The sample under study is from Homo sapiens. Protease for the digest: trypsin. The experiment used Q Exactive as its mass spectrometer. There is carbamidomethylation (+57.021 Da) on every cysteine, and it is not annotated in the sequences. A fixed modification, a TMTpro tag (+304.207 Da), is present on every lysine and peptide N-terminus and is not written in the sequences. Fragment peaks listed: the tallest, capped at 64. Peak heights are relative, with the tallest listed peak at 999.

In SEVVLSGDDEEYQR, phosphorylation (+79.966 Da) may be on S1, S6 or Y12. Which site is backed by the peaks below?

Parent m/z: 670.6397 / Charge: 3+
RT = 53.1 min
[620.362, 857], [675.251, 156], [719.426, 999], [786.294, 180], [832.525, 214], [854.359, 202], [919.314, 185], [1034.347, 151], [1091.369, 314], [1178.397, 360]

The observation of y4 at 675.251, y6 at 919.314 and y8 at 1091.369 is consistent with Y12 and inconsistent with S6. Ion evidence (b3 at 620.362, b4 at 719.426 and y9 at 1178.397) fits Y12, not S1. Y12 is the site: SEVVLSGDDEEY[Phospho]QR.

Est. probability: 0.99
Fragment assignments: 675.251 [y4], 919.314 [y6], 1034.347 [y7], 1091.369 [y8], 1178.397 [y9], 620.362 [b3], 719.426 [b4]